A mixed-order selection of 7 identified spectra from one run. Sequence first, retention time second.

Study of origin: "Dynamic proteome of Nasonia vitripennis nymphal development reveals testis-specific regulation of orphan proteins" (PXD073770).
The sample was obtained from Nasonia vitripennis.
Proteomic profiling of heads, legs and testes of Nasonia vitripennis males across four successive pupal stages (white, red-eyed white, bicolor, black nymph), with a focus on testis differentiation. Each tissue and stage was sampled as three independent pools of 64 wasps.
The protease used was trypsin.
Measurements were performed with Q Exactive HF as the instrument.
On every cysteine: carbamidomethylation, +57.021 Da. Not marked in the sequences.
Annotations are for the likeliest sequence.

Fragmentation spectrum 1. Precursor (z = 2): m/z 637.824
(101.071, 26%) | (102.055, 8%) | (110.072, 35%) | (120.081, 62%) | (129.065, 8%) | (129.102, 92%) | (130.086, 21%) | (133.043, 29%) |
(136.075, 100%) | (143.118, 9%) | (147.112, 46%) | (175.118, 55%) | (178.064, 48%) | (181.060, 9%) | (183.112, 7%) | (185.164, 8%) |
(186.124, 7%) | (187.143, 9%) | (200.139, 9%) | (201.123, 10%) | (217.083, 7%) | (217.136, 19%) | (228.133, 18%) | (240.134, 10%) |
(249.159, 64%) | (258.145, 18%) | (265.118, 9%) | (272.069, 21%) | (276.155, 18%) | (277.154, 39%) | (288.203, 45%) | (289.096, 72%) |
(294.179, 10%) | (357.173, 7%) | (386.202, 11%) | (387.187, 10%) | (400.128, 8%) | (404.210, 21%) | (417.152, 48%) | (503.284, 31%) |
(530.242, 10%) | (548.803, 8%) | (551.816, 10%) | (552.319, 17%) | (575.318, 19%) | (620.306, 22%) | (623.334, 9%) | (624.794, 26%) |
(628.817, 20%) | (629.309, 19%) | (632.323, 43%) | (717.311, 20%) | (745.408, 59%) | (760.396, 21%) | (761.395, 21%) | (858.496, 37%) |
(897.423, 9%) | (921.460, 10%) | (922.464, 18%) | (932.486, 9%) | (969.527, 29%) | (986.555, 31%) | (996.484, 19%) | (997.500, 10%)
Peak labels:
| m/z | ion |
|---|---|
| 147.112 | y(1)+ |
| 276.155 | y(2)+ |
| 404.210 | y(3)+ |
| 503.284 | y(4)+ |
| 632.323 | y(5)+ |
| 745.408 | y(6)+ |
| 858.496 | y(7)+ |
| 986.555 | y(8)+ |
| 289.096 | b(2)+ |
| 417.152 | b(3)+ |
| 530.242 | b(4)+ |
| 129.102 | y(1)-H2O+ |
| 130.086 | y(1)-NH3+ |
| 258.145 | y(2)-H2O+ |
| 386.202 | y(3)-H2O+ |
| 387.187 | y(3)-NH3+ |
| 969.527 | y(8)-NH3+ |
| 548.803 | y(9)-H2O++ |
| 272.069 | b(2)-NH3+ |
| 400.128 | b(3)-NH3+ |
| 133.043 | a(1)+ |
| 628.817 | parent-H2O++ |
| 629.309 | parent-NH3++ |
| 101.071 | immonium Q |
| 102.055 | immonium E |
Best hit: CQQLLEVQEK
Certainty: 99%
Also possible: n/a
RT: 38.2 min

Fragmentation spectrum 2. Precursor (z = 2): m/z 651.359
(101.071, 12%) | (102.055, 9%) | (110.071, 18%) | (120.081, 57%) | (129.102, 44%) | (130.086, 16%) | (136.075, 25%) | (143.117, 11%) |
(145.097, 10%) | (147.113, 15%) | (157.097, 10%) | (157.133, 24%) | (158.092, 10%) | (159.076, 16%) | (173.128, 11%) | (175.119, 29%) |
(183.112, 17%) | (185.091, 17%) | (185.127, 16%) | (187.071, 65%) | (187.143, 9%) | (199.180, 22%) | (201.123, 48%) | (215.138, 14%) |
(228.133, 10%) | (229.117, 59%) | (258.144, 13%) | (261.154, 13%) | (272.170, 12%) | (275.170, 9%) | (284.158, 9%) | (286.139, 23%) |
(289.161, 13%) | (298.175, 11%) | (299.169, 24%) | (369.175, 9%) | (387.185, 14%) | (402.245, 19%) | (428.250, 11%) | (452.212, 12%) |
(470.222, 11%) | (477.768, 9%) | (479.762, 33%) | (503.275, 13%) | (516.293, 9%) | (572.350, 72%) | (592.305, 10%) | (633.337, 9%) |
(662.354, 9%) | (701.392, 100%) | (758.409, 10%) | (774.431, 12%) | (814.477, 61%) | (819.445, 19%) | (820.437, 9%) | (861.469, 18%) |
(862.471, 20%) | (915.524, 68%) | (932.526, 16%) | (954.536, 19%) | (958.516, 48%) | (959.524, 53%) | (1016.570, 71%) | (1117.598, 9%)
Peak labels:
| m/z | ion |
|---|---|
| 175.119 | y(1)+ |
| 289.161 | y(2)+ |
| 402.245 | y(3)+ |
| 572.350 | y(5)+ |
| 701.392 | y(6)+ |
| 814.477 | y(7)+ |
| 915.524 | y(8)+ |
| 1016.570 | y(9)+ |
| 187.071 | b(2)+ |
| 286.139 | b(3)+ |
| 387.185 | b(4)+ |
| 158.092 | y(1)-NH3+ |
| 369.175 | b(4)-H2O+ |
| 470.222 | b(5)-H2O+ |
| 159.076 | a(2)+ |
| 258.144 | a(3)+ |
| 102.055 | immonium E |
Best hit: GEVTTIEGIINR
Certainty: 99%
Also possible: n/a
RT: 64.4 min

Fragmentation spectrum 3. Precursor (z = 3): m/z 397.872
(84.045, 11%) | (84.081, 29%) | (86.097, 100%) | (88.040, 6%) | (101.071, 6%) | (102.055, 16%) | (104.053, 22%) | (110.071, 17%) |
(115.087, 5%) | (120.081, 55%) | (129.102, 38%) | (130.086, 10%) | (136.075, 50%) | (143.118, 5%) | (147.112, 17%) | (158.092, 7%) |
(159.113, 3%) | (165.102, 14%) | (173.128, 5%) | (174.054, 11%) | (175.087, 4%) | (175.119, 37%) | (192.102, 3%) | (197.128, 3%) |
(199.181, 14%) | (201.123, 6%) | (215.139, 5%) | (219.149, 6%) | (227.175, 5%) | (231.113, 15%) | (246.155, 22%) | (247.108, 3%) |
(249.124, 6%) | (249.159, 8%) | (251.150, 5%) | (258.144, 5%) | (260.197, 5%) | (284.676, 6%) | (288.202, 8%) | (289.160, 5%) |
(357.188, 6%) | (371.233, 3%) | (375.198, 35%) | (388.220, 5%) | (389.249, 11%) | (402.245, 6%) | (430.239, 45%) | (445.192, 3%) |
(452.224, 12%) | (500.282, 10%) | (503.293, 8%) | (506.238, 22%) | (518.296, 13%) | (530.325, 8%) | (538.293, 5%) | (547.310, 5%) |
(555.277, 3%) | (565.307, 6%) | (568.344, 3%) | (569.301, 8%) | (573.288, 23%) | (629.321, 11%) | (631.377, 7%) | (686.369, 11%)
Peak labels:
| m/z | ion |
|---|---|
| 175.119 | y(1)+ |
| 246.155 | y(2)+ |
| 375.198 | y(3)+ |
| 506.238 | y(4)+ |
| 573.288 | b(5)+ |
| 686.369 | b(6)+ |
| 158.092 | y(1)-NH3+ |
| 357.188 | y(3)-H2O+ |
| 555.277 | b(5)-H2O+ |
| 445.192 | int LESD |
| 84.045 | immonium E-H2O |
| 84.081 | immonium K-NH3 |
| 86.097 | immonium L/I |
| 88.040 | immonium D |
| 102.055 | immonium E |
| 104.053 | immonium M |
Best hit: KLESDLMEAR
Certainty: 99%
Also possible: n/a
RT: 32.3 min

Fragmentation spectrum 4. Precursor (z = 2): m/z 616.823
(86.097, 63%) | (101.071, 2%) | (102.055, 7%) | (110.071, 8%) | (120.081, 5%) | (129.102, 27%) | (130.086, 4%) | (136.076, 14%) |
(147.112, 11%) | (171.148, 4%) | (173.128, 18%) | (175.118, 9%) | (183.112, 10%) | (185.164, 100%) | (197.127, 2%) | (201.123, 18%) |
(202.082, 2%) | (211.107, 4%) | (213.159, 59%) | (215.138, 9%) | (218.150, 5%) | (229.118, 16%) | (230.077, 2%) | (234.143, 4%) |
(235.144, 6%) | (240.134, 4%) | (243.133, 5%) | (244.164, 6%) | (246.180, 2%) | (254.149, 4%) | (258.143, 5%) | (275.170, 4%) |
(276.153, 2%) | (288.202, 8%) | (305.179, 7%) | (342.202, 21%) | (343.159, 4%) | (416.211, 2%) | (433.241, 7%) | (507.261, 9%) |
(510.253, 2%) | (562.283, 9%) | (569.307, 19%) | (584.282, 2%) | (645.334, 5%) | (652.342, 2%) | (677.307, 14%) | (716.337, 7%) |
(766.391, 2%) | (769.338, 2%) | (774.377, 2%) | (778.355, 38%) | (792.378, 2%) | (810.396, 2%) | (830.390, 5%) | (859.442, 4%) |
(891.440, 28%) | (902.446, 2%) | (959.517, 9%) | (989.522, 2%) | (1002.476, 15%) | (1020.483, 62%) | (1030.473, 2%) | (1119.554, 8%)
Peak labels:
| m/z | ion |
|---|---|
| 147.112 | y(1)+ |
| 234.143 | y(2)+ |
| 305.179 | y(3)+ |
| 433.241 | y(4)+ |
| 562.283 | y(5)+ |
| 677.307 | y(6)+ |
| 778.355 | y(7)+ |
| 891.440 | y(8)+ |
| 1020.483 | y(9)+ |
| 1119.554 | y(10)+ |
| 213.159 | b(2)+ |
| 342.202 | b(3)+ |
| 129.102 | y(1)-H2O+ |
| 130.086 | y(1)-NH3+ |
| 416.211 | y(4)-NH3+ |
| 1002.476 | y(9)-H2O+ |
| 185.164 | a(2)+ |
| 197.127 | int LT-H2O |
| 201.123 | int VE-CO |
| 211.107 | int VE-H2O |
| 215.138 | int LT |
| 229.118 | int VE |
| 243.133 | int EL |
| 86.097 | immonium L/I |
| 101.071 | immonium Q |
| 102.055 | immonium E |
Best hit: IVELTDEQASK
Certainty: 99%
Also possible: n/a
RT: 32.9 min

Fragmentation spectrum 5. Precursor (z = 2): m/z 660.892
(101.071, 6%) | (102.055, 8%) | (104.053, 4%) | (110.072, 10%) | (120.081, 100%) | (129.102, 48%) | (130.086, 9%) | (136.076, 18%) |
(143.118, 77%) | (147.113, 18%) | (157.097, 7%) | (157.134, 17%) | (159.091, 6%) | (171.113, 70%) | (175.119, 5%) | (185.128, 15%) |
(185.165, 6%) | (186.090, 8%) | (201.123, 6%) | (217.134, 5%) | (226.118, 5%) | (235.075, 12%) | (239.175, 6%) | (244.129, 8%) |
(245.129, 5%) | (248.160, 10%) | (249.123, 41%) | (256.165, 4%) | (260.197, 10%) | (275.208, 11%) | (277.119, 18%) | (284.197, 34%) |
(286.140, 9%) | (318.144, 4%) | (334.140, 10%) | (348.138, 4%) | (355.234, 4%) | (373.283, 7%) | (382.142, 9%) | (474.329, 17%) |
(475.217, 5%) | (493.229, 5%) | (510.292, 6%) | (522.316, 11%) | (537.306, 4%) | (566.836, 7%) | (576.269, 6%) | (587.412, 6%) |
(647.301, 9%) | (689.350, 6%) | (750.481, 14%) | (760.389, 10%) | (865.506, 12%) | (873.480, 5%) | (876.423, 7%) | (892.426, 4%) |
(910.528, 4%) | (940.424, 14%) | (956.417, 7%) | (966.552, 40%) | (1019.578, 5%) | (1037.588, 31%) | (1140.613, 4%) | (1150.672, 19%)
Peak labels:
| m/z | ion |
|---|---|
| 147.113 | y(1)+ |
| 260.197 | y(2)+ |
| 373.283 | y(3)+ |
| 474.329 | y(4)+ |
| 587.412 | y(5)+ |
| 750.481 | y(6)+ |
| 865.506 | y(7)+ |
| 966.552 | y(8)+ |
| 1037.588 | y(9)+ |
| 1150.672 | y(10)+ |
| 171.113 | b(2)+ |
| 284.197 | b(3)+ |
| 355.234 | b(4)+ |
| 129.102 | y(1)-H2O+ |
| 130.086 | y(1)-NH3+ |
| 1019.578 | y(9)-H2O+ |
| 510.292 | y(9)-H2O++ |
| 566.836 | y(10)-H2O++ |
| 143.118 | a(2)+ |
| 157.134 | int LA-CO |
| 185.128 | int LA |
| 493.229 | int TDYI |
| 136.076 | immonium Y |
Best hit: AVLATDYITILK
Certainty: 99%
Also possible: n/a
RT: 80.2 min

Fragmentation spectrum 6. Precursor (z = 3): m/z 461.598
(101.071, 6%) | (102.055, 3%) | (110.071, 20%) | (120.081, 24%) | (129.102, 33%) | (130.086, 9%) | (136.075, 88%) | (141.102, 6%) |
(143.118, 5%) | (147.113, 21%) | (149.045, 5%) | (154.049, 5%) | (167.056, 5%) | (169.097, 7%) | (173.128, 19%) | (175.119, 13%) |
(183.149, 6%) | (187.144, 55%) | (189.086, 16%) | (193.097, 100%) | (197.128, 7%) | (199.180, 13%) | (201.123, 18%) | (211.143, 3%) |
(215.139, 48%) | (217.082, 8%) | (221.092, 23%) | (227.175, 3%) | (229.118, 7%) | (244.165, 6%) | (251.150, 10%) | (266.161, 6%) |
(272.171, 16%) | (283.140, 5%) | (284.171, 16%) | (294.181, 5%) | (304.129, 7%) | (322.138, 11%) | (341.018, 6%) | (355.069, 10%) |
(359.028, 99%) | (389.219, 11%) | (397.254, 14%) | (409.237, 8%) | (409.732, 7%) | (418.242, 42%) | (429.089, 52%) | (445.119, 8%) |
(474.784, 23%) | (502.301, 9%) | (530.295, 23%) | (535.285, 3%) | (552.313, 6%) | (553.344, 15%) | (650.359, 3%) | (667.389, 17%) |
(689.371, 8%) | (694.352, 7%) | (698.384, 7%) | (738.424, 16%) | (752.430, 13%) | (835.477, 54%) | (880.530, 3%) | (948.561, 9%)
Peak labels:
| m/z | ion |
|---|---|
| 147.113 | y(1)+ |
| 284.171 | y(2)+ |
| 397.254 | y(3)+ |
| 553.344 | y(5)+ |
| 667.389 | y(6)+ |
| 738.424 | y(7)+ |
| 835.477 | y(8)+ |
| 418.242 | y(8)++ |
| 948.561 | y(9)+ |
| 474.784 | y(9)++ |
| 221.092 | b(2)+ |
| 322.138 | b(3)+ |
| 129.102 | y(1)-H2O+ |
| 130.086 | y(1)-NH3+ |
| 266.161 | y(2)-H2O+ |
| 650.359 | y(6)-NH3+ |
| 409.732 | y(8)-NH3++ |
| 304.129 | b(3)-H2O+ |
| 530.295 | b(5)-H2O+ |
| 698.384 | b(7)-H2O+ |
| 193.097 | a(2)+ |
| 141.102 | int PA-CO |
| 169.097 | int PA |
| 183.149 | int LP-CO |
| 187.144 | int TI-CO |
| 197.128 | int TI-H2O |
| 199.180 | int IL-CO |
| 211.143 | int LP |
| 215.139 | int TI |
| 227.175 | int IL |
| 251.150 | int LH |
| 283.140 | int PAN |
| 552.313 | int PANGVL |
| 110.071 | immonium H |
| 136.075 | immonium Y |
Best hit: GYTILPANGVLHK
Certainty: 99%
Also possible: n/a
RT: 52.1 min

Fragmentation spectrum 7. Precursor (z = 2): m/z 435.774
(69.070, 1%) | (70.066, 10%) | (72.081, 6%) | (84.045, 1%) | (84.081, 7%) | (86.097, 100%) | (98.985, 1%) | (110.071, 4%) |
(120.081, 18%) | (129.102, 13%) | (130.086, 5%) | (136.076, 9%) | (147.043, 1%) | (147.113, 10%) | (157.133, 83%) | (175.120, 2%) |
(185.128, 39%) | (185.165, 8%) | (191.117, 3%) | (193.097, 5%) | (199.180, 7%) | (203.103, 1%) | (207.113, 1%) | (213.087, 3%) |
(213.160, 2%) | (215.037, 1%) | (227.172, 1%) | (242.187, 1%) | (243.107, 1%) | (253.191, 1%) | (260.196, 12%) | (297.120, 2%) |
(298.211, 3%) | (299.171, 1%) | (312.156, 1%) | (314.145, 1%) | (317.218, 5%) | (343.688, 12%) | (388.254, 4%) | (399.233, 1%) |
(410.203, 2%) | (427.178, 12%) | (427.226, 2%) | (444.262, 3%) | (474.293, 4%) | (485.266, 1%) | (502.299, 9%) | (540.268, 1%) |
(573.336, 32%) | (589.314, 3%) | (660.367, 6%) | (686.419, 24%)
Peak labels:
| m/z | ion |
|---|---|
| 147.113 | y(1)+ |
| 260.196 | y(2)+ |
| 317.218 | y(3)+ |
| 388.254 | y(4)+ |
| 502.299 | y(5)+ |
| 573.336 | y(6)+ |
| 686.419 | y(7)+ |
| 185.128 | b(2)+ |
| 298.211 | b(3)+ |
| 129.102 | y(1)-H2O+ |
| 130.086 | y(1)-NH3+ |
| 242.187 | y(2)-H2O+ |
| 485.266 | y(5)-NH3+ |
| 157.133 | a(2)+ |
| 243.107 | int NAG |
| 299.171 | int IAN |
| 314.145 | int ANAG |
| 84.081 | immonium K-NH3 |
| 86.097 | immonium L/I |
Best hit: ALIANAGLK
Certainty: 99%
Also possible: n/a
RT: 38.0 min